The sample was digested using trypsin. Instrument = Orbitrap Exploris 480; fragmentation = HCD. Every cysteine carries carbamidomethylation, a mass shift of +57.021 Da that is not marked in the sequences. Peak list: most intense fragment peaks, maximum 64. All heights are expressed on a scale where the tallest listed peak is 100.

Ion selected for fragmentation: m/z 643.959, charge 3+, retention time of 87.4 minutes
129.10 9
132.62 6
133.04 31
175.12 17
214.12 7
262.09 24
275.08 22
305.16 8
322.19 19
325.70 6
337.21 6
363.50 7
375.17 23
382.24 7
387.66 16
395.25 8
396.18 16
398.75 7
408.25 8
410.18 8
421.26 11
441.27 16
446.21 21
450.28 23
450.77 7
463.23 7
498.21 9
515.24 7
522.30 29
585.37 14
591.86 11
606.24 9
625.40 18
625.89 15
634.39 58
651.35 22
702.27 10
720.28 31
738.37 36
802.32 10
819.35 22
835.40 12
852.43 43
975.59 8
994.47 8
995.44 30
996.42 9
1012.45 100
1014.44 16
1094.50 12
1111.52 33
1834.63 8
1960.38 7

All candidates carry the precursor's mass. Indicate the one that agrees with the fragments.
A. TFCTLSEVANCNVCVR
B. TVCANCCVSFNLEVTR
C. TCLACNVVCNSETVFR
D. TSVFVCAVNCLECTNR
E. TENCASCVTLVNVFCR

C, namely TCLACNVVCNSETVFR. Matched fragment ions of the b and y series: 1 for A, 1 for B, 15 for C, 1 for D and 1 for E.

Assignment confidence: almost certain, 99%
Peak annotations:
- y(8), 1012.45
- y(7), 852.43
- y(6), 738.37
- y(9), 1111.52
- b(6), 720.28
- C(cam) immonium, 133.04
- y(8)-NH3, 995.44
- y(4), 522.30
- b(2), 262.09
- b(3), 375.17
- b(7), 819.35
- y(5), 651.35
- internal CN, 275.08
- b(4), 446.21
- y(2), 322.19
- y(1), 175.12
- y(9)-NH3, 1094.50
- y(7)-NH3, 835.40
- y(3), 421.26
- b(6)-H2O, 702.27
- b(7)-NH3, 802.32
- b(5), 606.24
- y(8)-NH3++, 498.21
- y(2)-NH3, 305.16